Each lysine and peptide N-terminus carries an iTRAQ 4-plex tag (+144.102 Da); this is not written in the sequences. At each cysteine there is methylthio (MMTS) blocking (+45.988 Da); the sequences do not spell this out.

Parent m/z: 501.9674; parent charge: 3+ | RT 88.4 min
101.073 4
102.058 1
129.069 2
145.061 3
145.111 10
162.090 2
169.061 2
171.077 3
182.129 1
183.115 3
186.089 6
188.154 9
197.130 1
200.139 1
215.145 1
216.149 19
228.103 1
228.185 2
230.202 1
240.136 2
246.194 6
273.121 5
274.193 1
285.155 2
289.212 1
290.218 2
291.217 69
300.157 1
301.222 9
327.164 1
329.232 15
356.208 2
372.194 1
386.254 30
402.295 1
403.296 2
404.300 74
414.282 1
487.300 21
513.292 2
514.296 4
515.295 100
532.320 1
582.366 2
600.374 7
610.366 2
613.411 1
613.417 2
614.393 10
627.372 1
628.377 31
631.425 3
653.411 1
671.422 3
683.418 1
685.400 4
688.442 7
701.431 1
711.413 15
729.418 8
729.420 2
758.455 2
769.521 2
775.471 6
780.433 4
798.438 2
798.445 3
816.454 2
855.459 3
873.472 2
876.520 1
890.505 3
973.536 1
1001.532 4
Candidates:
#1 ALGELTSGQVLK [confident]
PTMs: only the fixed ones; Chemical formula: C61[13C]6H118N16[15N]2O20; Calculated mass: 1502.8912 Da; Error: -7.2 ppm; Share of listed intensity explained: 80%; Backbone bonds with an ion: 11 of 11; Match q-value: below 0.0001; Measured neutral mass: 1502.880 Da
Peak labels: SG internal at 145.061 | a(1) at 188.154 | b(1) at 216.149 | SGQ internal at 273.121 | y(1)-NH3 at 274.193 | GQV internal at 285.155 | y(1) at 291.217 | LGE internal at 300.157 | b(2) at 329.232 | b(3) at 386.254 | y(2) at 404.300 | a(4) at 487.300 | b(4) at 515.295 | b(5)-H2O at 610.366 | y(4)-H2O at 613.411 | y(4)-NH3 at 614.393 | b(5) at 628.377 | y(4) at 631.425 | y(5)-NH3 at 671.422 | y(5) at 688.442 | a(6) at 701.431 | b(6)-H2O at 711.413 | b(6) at 729.420 | y(6)-NH3 at 758.455 | y(6) at 775.471 | b(7)-H2O at 798.445 | b(7) at 816.454 | b(8)-H2O at 855.459 | b(8) at 873.472 | y(7) at 876.520 | a(9) at 973.536 | b(9) at 1001.532

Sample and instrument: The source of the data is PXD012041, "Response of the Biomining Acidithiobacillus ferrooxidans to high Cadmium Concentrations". The material is from Acidithiobacillus ferrooxidans ATCC 53993. Sample details: strain: ATCC 53993; material: cells; itraq mix: control (114), adapted to 100 mM CdSO4 (115), 60 min shock in 75 mM CdSO4 (116). Proteins were digested with trypsin. The peptides were measured on TripleTOF 5600.